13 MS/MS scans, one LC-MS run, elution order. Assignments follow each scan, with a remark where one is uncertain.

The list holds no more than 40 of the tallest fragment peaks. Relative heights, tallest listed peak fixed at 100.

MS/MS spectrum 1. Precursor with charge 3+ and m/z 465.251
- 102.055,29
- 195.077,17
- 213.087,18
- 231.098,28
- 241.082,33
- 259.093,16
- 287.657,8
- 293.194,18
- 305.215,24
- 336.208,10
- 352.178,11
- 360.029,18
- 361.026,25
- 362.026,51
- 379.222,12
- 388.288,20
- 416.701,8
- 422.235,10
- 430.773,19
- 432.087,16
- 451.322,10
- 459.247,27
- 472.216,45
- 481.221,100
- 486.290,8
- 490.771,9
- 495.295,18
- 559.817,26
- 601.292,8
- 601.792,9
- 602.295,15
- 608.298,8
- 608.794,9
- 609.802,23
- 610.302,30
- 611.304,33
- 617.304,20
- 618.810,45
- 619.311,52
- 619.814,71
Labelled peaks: none made
Peptide matches: unassigned

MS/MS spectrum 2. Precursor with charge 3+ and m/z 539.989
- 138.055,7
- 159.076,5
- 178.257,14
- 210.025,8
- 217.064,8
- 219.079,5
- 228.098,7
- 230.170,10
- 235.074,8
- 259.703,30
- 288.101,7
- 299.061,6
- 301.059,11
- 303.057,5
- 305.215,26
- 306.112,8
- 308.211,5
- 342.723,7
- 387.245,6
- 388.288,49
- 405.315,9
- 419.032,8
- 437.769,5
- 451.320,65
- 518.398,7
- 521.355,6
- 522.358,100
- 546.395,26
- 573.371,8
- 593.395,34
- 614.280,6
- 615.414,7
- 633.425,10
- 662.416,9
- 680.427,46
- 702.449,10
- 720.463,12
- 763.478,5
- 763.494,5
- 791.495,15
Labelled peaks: 451.32 y1, 522.36 y2, 593.40 y3, 680.43 y4, 546.40 b2, 633.43 b3, 720.46 b4, 791.50 b5, 662.42 y4-H2O, 615.41 b3-H2O, 308.21 b3-H2O²⁺, 702.45 b4-H2O, 387.25 b5-H2O²⁺, 405.32 a1, 518.40 a2, 159.08 int SA, 217.06 int M(ox)S-H2O, 219.08 int AM(ox), 235.07 int M(ox)S, 288.10 int SAM(ox)-H2O, 306.11 int SAM(ox), 305.22 intact tag
Peptide matches: {"K(tmtpro)LSSAM(ox)SAAK(tmtpro)": "high, 90%", "(tmtpro)-KLSSAM(ox)SAAK(tmtpro)": "very low, 5%"}
The peaks do not settle the modification site.
Matched intensity: 69%

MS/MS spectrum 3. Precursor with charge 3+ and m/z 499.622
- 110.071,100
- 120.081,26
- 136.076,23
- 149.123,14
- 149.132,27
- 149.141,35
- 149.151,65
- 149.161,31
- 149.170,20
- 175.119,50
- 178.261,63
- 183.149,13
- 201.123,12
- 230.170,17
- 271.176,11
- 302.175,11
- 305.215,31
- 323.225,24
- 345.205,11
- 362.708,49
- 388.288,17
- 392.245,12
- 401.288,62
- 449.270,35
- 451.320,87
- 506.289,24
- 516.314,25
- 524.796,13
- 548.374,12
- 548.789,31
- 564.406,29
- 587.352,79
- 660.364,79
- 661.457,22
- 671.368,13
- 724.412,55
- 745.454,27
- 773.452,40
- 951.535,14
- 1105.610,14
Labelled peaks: 175.12 y1, 401.29 y3, 516.31 y4, 587.35 y5, 724.41 y6, 362.71 y6²⁺, 951.54 y9, 524.80 y10²⁺, 1105.61 y11, 392.25 b1, 449.27 b2, 660.36 b5, 773.45 b6, 548.79 b9²⁺, 271.18 y2-NH3, 745.45 a6, 110.07 H immonium, 305.22 intact tag
Peptide matches: {"(tmtpro)-SGPGGLHADLLR": "very high, 99%"}
Matched intensity: 55%

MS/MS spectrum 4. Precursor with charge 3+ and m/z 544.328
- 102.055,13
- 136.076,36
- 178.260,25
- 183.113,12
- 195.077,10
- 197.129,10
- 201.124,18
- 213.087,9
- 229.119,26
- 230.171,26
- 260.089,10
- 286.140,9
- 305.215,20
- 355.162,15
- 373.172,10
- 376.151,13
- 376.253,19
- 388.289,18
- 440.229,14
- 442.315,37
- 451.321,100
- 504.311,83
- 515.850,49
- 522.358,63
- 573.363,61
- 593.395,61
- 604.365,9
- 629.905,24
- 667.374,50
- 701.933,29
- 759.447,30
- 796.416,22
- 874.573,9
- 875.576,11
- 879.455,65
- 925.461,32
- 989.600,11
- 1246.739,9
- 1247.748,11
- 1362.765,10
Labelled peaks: 451.32 y1, 442.32 y2²⁺, 515.85 y3²⁺, 573.36 y4²⁺, 629.91 y5²⁺, 701.93 y7²⁺, 759.45 y8²⁺, 229.12 b2, 286.14 b3, 373.17 b4, 355.16 b4-H2O, 201.12 a2, 260.09 int DGS, 305.22 intact tag
Peptide matches: {"IDGSLDFK(tmtpro)K(tmtpro)": "very high, 99%"}
Matched intensity: 40%

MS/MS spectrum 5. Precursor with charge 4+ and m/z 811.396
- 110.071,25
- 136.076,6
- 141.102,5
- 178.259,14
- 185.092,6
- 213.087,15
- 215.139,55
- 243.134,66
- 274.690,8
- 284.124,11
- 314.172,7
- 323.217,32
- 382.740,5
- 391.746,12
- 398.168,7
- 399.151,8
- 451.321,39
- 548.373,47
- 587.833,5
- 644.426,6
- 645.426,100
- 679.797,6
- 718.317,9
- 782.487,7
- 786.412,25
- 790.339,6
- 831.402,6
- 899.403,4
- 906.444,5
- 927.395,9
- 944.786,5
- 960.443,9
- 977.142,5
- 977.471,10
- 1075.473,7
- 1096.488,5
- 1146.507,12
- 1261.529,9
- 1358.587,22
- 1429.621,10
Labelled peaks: 451.32 y1, 548.37 y2, 274.69 y2²⁺, 645.43 y3, 323.22 y3²⁺, 782.49 y4, 391.75 y4²⁺, 587.83 y7²⁺, 786.41 y11²⁺, 906.44 y21³⁺, 944.79 y22³⁺, 977.14 y23³⁺, 243.13 b2, 314.17 b3, 215.14 a2, 185.09 int PD-CO, 213.09 int PD, 284.12 int APD, 398.17 int DPGQ, 399.15 int PDAD, 718.32 int PRSDFD, 110.07 H immonium, 136.08 Y immonium, 977.47 y23³⁺ iso1
Peptide matches: {"LEAPDADELPRSDFDPGQDTYQHPPK(tmtpro)": "high, 90%"}
Matched intensity: 79%

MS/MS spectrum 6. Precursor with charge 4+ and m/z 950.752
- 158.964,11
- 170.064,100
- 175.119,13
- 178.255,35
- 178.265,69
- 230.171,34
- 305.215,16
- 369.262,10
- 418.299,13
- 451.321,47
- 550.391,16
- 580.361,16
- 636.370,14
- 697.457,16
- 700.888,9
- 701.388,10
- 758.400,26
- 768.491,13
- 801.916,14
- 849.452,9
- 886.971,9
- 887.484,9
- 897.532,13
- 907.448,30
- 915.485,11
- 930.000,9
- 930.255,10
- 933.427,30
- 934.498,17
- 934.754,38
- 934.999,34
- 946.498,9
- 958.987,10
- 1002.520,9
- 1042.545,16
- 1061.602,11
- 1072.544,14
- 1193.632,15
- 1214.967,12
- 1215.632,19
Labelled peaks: 451.32 y1, 1042.55 y16²⁺, 369.26 b1²⁺, 636.37 b5²⁺, 700.89 b6²⁺, 758.40 b7²⁺, 801.92 b8²⁺, 886.97 b10²⁺, 915.49 b11²⁺, 958.99 b12²⁺, 849.45 b9-H2O²⁺, 934.50 precursor-CH4SO⁴⁺, 305.22 intact tag, 701.39 b6²⁺ iso1, 934.75 precursor-CH4SO⁴⁺ iso1, 935.00 precursor-CH4SO⁴⁺ iso2
Peptide matches: {"(tmtpro)-K(tmtpro)YQNEEDSLGGSLATVC(cam)DINREM(ox)LK(tmtpro) as its M+1 isotope": "high, 90%"}
Matched intensity: 36%

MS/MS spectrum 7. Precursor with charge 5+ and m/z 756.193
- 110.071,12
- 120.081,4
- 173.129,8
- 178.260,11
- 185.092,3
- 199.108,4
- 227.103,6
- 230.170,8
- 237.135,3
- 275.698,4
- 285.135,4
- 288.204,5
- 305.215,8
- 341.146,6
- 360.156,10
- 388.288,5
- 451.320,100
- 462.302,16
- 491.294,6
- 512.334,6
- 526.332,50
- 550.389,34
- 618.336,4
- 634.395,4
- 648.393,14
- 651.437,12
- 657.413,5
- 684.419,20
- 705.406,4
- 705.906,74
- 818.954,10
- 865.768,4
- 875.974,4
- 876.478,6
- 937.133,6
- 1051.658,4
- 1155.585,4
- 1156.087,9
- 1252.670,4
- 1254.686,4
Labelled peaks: 451.32 y1, 550.39 y2, 275.70 y2²⁺, 651.44 y3, 491.29 b1, 462.30 b2²⁺, 1051.66 b3, 526.33 b3²⁺, 648.39 b5²⁺, 705.91 b6²⁺, 818.95 b8²⁺, 875.97 b9²⁺, 1155.59 b14²⁺, 199.11 int PE-CO, 227.10 int PE, 237.14 int HV, 285.14 int FH, 341.15 int PEN, 360.16 int PFD, 110.07 H immonium, 120.08 F immonium, 305.22 intact tag, 876.48 b9²⁺ iso1, 1156.09 b14²⁺ iso1
Peptide matches: {"(tmtpro)-WK(tmtpro)QPFDPENTEEAEFHVDESTTVK(tmtpro) as its M+1 isotope": "high, 90%"}
Matched intensity: 80%

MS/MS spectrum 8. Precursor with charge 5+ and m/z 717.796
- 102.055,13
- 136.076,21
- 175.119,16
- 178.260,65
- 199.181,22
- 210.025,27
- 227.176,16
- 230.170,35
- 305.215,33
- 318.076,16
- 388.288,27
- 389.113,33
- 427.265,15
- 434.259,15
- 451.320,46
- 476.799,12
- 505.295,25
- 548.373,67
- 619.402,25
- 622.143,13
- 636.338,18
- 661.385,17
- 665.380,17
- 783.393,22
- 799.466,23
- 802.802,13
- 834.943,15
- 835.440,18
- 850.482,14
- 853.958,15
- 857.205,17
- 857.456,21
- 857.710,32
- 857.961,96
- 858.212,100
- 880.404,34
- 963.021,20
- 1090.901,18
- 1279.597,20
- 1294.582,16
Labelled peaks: 451.32 y1, 548.37 y2, 619.40 y5²⁺, 802.80 y13³⁺, 434.26 b1, 505.30 b2, 636.34 b3, 880.40 b5, 1294.58 b9, 102.06 E immonium, 305.22 intact tag
Peptide matches: {"(tmtpro)-EAMEDGEIDGNK(tmtpro)VTLDWAK(tmtpro)PK(tmtpro) + a sodium ion in place of a proton (+21.982 Da) (site open)": "low, 40%"}

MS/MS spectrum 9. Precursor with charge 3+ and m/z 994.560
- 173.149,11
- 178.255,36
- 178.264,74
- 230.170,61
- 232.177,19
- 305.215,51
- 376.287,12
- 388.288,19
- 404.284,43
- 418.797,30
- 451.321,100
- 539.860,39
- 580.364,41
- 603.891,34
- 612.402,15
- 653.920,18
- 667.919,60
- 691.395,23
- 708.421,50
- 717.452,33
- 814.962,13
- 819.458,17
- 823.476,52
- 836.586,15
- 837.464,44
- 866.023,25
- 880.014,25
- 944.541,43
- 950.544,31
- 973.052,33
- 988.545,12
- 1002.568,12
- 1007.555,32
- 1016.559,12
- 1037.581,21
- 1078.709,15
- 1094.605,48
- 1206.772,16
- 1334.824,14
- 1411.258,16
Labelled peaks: 451.32 y1, 580.36 y2, 708.42 y3, 837.46 y4, 950.54 y5, 1037.58 y6, 1094.61 y7, 404.28 b1, 836.59 b2, 418.80 b2²⁺, 1078.71 b4, 539.86 b4²⁺, 1206.77 b5, 603.89 b5²⁺, 1334.82 b6, 667.92 b6²⁺, 717.45 b7²⁺, 823.48 b9²⁺, 880.01 b10²⁺, 944.54 b11²⁺, 973.05 b12²⁺, 1016.56 b13²⁺, 691.40 y3-NH3, 819.46 y4-H2O, 814.96 b9-NH3²⁺, 1007.56 b13-H2O²⁺, 376.29 a1, 305.22 intact tag
Peptide matches: {"(tmtpro)-VK(tmtpro)LEQQVD(-h2o)DLEGSLEQEK(tmtpro)": "low, 45%", "(tmtpro)-VK(tmtpro)LEQQVDD(-h2o)LEGSLEQEK(tmtpro)": "low, 45%"}
The peaks do not settle the modification site.

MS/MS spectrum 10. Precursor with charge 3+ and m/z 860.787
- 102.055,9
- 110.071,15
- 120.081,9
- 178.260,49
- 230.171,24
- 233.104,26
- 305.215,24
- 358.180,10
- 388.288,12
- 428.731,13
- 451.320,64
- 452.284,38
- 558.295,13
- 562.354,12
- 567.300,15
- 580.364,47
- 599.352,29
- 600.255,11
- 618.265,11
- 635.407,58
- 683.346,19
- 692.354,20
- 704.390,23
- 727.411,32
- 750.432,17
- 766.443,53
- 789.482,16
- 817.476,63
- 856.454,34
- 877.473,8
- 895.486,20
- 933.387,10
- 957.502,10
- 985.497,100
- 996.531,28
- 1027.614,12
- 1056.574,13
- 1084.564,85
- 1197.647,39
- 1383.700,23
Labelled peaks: 451.32 y1, 580.36 y2, 766.44 y3, 895.49 y4, 996.53 y5, 567.30 y6²⁺, 1383.70 y8, 692.35 y8²⁺, 452.28 b1, 599.35 b2, 727.41 b3, 856.45 b4, 985.50 b5, 1084.56 b6, 1197.65 b7, 562.35 y2-H2O, 877.47 y4-H2O, 558.30 y6-H2O²⁺, 683.35 y8-H2O²⁺, 957.50 a5, 1056.57 a6, 618.27 int PH(ox)HTE, 102.06 E immonium, 110.07 H immonium, 120.08 F immonium, 305.22 intact tag
Peptide matches: {"(tmtpro)-FFQEEVIPH(ox)HTEWEK(tmtpro)": "very low, 35%", "(tmtpro)-FFQEEVIP(ox)HHTEWEK(tmtpro)": "very low, 35%"}
The peaks do not settle the modification site.

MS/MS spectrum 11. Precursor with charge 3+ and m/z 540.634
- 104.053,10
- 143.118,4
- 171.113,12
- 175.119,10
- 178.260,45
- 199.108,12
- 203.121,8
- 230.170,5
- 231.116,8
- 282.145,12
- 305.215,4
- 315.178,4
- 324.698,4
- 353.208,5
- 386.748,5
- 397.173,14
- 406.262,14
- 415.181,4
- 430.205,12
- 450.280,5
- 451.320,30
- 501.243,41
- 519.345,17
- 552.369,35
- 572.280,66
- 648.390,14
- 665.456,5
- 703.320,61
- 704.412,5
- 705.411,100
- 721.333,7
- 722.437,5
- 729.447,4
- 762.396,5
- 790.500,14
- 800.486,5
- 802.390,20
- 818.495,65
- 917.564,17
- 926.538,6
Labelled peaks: 175.12 y1, 315.18 y3, 430.21 y4, 501.24 y5, 572.28 y6, 703.32 y7, 802.39 y8, 406.26 b1, 519.35 b2, 648.39 b3, 705.41 b4, 818.50 b5, 917.56 b6, 800.49 b5-H2O, 790.50 a5, 143.12 int GI-CO, 171.11 int GI, 203.12 int VM-CO, 231.12 int VM, 104.05 M immonium, 305.22 intact tag
Peptide matches: {"(tmtpro)-TIEGIVMAADS(-h2o)AR": "moderate, 70%", "(tmtpro)-TIEGIVMAAD(-h2o)SAR": "very low, 15%"}
The peaks do not settle the modification site.

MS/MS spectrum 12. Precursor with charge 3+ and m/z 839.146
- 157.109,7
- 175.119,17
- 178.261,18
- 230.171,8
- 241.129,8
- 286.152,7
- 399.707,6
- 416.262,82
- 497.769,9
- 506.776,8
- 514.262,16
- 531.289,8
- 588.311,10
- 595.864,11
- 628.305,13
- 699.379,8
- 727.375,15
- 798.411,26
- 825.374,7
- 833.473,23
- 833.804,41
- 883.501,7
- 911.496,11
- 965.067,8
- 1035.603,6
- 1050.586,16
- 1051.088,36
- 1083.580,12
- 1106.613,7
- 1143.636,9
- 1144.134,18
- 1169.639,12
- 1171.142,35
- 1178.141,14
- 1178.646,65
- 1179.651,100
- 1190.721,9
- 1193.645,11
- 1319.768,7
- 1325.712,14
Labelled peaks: 175.12 y1, 416.26 y4, 531.29 y5, 588.31 y6, 1190.72 y9, 595.86 y9²⁺, 1319.77 y10, 286.15 b2, 514.26 b4, 628.31 b5, 727.38 b6, 798.41 b7, 399.71 b7²⁺, 911.50 b8, 506.78 b9²⁺, 1083.58 b10, 1325.71 b12, 1050.59 b17²⁺, 157.11 y1-H2O, 497.77 b9-H2O²⁺, 1178.65 b11-H2O, 699.38 a6, 883.50 a8, 833.47 precursor-NH3³⁺, 833.80 precursor-NH3³⁺ iso1, 1051.09 b17²⁺ iso1
Peptide matches: {"REVENVAITALEGLK(tmtpro)GDLAGR": "very high, 99%"}
Matched intensity: 65%

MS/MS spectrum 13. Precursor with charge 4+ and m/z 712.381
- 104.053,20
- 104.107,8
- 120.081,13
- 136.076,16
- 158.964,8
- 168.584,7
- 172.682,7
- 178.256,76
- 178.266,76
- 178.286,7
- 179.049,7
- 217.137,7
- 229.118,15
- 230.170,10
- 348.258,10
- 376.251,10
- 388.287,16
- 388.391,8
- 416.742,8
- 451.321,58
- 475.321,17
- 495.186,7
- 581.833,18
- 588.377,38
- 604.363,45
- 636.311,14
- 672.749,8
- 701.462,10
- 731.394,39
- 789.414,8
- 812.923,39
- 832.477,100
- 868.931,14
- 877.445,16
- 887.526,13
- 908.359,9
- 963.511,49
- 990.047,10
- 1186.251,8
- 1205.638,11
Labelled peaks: 451.32 y1, 588.38 y2, 701.46 y3, 887.53 y5, 581.83 y7²⁺, 731.39 y10²⁺, 812.92 y11²⁺, 877.45 y12²⁺, 376.25 b1, 475.32 b2, 604.36 b3, 832.48 b5, 868.93 y12-NH3²⁺, 348.26 a1, 229.12 int VE, 104.05 M immonium, 120.08 F immonium, 136.08 Y immonium
Peptide matches: {"(tmtpro)-AVELDM(ox)LEYGNQFQDALHK(tmtpro) as its M+1 isotope": "high, 90%"}
Matched intensity: 57%

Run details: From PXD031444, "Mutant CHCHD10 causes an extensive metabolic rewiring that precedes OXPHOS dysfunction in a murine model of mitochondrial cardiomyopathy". Species sampled: Mus musculus. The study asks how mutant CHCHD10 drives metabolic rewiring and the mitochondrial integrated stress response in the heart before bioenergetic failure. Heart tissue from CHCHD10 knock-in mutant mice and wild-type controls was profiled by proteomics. Recorded for this sample: material: heart. Protein cleavage by trypsin. The peptide ions were fragmented by HCD; the mass spectrometer was Orbitrap Fusion Lumos.